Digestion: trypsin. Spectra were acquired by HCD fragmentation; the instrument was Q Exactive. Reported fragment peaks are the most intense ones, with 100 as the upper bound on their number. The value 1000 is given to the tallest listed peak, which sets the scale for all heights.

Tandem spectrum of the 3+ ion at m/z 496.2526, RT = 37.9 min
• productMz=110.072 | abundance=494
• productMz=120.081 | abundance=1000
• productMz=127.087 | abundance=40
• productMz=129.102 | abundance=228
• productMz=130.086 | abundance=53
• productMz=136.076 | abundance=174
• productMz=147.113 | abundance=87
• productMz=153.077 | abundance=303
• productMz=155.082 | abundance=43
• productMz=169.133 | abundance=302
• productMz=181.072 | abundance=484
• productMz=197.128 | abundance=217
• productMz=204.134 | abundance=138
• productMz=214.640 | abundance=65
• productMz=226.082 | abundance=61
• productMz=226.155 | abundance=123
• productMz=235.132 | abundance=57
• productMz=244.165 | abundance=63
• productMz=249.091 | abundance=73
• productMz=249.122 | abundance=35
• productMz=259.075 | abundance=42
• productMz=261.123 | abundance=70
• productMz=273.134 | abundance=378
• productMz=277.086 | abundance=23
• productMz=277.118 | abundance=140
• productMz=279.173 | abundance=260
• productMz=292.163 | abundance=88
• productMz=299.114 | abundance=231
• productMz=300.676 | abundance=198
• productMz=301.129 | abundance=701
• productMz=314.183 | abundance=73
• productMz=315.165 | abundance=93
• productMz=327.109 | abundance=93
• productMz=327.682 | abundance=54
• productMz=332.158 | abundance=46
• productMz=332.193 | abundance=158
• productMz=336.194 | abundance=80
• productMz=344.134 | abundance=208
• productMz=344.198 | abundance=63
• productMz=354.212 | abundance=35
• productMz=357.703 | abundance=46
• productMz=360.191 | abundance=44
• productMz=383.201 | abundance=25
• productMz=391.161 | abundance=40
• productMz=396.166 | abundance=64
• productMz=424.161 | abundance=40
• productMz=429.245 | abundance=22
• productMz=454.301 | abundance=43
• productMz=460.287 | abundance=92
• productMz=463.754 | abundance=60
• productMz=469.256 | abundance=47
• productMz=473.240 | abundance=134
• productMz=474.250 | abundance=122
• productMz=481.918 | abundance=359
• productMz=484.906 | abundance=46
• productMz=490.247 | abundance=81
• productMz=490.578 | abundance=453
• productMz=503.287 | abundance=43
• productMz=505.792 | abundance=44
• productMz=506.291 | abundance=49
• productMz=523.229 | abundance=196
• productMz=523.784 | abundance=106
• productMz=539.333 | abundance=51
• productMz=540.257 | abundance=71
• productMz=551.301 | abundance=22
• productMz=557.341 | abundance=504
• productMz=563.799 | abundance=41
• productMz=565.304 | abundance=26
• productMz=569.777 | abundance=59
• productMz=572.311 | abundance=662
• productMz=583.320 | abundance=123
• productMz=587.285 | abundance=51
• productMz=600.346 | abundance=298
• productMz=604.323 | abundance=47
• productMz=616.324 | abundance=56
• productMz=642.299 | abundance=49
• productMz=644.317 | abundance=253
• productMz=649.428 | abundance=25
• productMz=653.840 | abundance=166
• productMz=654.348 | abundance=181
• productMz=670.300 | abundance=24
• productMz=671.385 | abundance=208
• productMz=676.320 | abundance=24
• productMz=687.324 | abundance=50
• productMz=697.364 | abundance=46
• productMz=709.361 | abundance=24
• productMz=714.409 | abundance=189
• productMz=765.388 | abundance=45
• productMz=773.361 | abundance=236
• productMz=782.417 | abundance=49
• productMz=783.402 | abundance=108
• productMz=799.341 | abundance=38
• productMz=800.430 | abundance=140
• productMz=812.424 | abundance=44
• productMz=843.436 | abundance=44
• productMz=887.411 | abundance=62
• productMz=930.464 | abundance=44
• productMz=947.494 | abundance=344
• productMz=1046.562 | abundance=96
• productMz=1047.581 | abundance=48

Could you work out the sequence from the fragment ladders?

The precursor, m/z 496.2526 with charge state 3+, has neutral mass 1485.736 Da.

For the y series, read from the C-terminus and start from water plus a proton (19.018):
y1 147.113: +128.095 = K
y2 204.134: +57.021 = G
y3 332.193: +128.059 = Q
y4 460.287: +128.094 = K
y5 557.341: +97.054 = P
y6 671.385: +114.044 = N
y7 800.430: +129.045 = E
y8 947.494: +147.064 = F
y9 1046.562: +99.068 = V
From: last y ion; to: whole peptide (MH+); difference: 440.18 = a gap (residues unknown)

b series from the N-terminal end, starting value H+ (1.007):
b1 181.072: +180.065 = H with the terminal +43.01
b2 344.134: +163.062 = Y
b4 540.257: +196.123 = maybe P + V; order not shown
b5 687.324: +147.067 = F

Joining the ladders at b 344.134 and y 1046.562: 97.05 = P

The peptide [Carbamyl]-HYPVFENPKQGK is the match, with a theoretical mass of 1485.736 Da.

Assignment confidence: highly likely
Explained peaks:
147.113 → y1
204.134 → y2
332.193 → y3
460.287 → y4
557.341 → y5
279.173 → y5++
671.385 → y6
336.194 → y6++
800.430 → y7
947.494 → y8
474.250 → y8++
1046.562 → y9
523.784 → y9++
572.311 → y10++
653.840 → y11++
181.072 → b1
344.134 → b2
540.257 → b4
687.324 → b5
129.102 → y1-H2O
130.086 → y1-NH3
314.183 → y3-H2O
315.165 → y3-NH3
327.682 → y6-NH3++
782.417 → y7-H2O
783.402 → y7-NH3
930.464 → y8-NH3
563.799 → y10-NH3++
153.077 → a1
490.247 → p-H2O+++
490.578 → p-NH3+++
169.133 → PV-CO internal
197.128 → PV internal
226.155 → PK internal
249.122 → FE-CO internal
261.123 → YP internal
277.118 → FE internal
344.198 → PVF internal
354.212 → PKQ internal
360.191 → YPV internal
391.161 → FEN internal
473.240 → PVFE internal
587.285 → PVFEN internal
110.072 → imm H
120.081 → imm F
136.076 → imm Y
654.348 → y11++ iso1